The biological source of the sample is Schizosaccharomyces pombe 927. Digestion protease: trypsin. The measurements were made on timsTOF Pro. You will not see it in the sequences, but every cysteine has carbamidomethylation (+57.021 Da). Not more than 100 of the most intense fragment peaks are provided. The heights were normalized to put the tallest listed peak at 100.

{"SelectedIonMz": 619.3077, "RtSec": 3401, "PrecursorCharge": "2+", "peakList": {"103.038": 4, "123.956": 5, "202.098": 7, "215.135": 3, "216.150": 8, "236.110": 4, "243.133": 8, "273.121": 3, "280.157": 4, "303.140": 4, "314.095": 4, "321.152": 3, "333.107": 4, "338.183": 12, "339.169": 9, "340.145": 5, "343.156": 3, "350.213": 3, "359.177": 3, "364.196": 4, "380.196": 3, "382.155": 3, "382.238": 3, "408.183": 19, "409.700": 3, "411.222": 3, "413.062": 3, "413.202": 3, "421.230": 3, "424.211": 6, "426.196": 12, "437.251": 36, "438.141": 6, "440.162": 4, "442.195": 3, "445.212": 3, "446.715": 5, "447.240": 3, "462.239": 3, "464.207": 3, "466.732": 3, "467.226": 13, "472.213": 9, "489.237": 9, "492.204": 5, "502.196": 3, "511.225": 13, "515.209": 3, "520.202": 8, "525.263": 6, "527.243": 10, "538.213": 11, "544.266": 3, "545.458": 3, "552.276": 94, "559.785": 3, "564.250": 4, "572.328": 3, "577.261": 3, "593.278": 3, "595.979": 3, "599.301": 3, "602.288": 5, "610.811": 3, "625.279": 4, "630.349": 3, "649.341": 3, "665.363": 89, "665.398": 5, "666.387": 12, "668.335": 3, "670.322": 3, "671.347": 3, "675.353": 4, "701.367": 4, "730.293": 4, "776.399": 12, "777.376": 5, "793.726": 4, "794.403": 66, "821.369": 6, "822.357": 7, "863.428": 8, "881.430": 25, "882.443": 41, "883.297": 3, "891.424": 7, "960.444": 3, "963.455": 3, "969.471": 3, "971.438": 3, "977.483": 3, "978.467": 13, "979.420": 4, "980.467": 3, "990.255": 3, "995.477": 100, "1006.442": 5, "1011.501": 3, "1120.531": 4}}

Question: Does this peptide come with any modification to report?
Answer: No.

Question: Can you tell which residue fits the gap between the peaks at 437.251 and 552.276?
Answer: Here the gap is 115.025, a match for aspartate (D) with its residue mass of 115.027.

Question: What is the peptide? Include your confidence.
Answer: EINSEIDVYR
Chance of being right: 99%

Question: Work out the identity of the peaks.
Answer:
mz,ion
215.135,a2
243.133,b2
321.152,y2-NH3
338.183,y2
339.169,b3-H2O
340.145,b3-NH3
426.196,b4-H2O
437.251,y3
489.237,y8-H2O(2+)
552.276,y4
665.363,y5
668.335,b6-H2O
776.399,y6-H2O
777.376,y6-NH3
794.403,y6
863.428,y7-H2O
881.430,y7
977.483,y8-H2O
978.467,y8-NH3
995.477,y8

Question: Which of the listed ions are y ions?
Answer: y2, y3, y4, y5, y6, y7 and y8.

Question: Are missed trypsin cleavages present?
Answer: The peptide contains none.